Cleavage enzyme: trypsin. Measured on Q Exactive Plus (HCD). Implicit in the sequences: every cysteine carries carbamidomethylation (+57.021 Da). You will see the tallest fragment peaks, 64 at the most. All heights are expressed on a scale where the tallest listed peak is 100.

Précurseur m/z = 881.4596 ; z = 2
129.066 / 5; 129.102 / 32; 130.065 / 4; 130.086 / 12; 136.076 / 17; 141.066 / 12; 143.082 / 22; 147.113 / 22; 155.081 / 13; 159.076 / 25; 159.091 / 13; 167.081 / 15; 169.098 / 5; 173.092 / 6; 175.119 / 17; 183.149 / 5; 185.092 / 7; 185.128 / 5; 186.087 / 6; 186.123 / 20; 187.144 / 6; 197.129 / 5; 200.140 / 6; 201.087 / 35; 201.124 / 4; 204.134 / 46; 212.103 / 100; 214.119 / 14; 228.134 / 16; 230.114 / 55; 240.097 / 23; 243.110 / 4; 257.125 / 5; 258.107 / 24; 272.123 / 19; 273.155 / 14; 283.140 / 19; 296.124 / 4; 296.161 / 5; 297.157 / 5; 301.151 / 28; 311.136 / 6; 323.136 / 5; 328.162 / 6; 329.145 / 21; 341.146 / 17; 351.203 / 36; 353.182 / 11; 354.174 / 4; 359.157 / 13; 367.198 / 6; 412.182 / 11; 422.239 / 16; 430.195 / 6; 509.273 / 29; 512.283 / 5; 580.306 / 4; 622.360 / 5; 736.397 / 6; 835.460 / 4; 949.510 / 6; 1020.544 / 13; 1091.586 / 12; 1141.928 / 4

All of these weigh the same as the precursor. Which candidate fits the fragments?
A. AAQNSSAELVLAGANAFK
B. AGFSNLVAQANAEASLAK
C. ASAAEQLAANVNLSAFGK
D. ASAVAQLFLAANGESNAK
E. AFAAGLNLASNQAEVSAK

Answer: C

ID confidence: 99%
Ion assignments: 212.103 = b3-H2O; 230.114 = b3; 204.134 = y2; 351.203 = y3; 201.087 = int(AE); 129.102 = y1-H2O; 509.273 = y5; 301.151 = b4; 159.076 = b2; 258.107 = int(EQ); 240.097 = int(EQ-H2O); 147.113 = y1; 143.082 = int(AA); 329.145 = int(AEQ); 186.123 = y2-H2O; 283.140 = b4-H2O; 272.123 = int(AAE); 228.134 = int(NL); 422.239 = y4; 273.155 = a4; 214.119 = int(NV); 1020.544 = y10; 359.157 = int(SAAE); 1091.586 = y11; 130.086 = y1-NH3; 141.066 = b2-H2O; 412.182 = b5-H2O; 430.195 = b5; 736.397 = y7; 328.162 = int(NVN); 186.087 = int(AN); 311.136 = int(AEQ-H2O); 949.510 = y9; 200.140 = int(NL-CO); 173.092 = int(AE-CO); 622.360 = y6; 257.125 = int(AAN); 185.128 = int(LA); 201.124 = int(LS); 835.460 = y8